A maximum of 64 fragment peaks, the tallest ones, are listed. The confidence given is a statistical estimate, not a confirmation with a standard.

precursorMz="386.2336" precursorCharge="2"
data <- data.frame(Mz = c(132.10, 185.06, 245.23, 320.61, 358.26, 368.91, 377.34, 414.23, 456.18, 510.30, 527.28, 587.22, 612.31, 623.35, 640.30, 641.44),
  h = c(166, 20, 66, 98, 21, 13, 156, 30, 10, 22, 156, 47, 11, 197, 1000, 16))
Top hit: AIDNILI (0.98)
Modifications: none; Chemical formula: C35H62N8O11; Precursor error: -1.5 ppm; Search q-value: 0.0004; Protein match: Large ribosomal subunit protein uL4 (rplD, Q8A477); Protein's organism: Bacteroides thetaiotaomicron
Ions assigned:
mz,ion
132.10,y1
245.23,y2
358.26,y3
587.22,y5
185.06,b2
414.23,b4
527.28,b5
640.30,b6
510.30,b5-17
623.35,b6-17
377.34,precursor-18^2
641.44,b6 13C

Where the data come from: In terms of species, the sample is from Bacteroides thetaiotaomicron. Recorded for this sample: strain: 3731. Protease: trypsin. Data were collected with CID fragmentation on LTQ Orbitrap Classic. The fragment scans are low resolution (about ±0.5 m/z).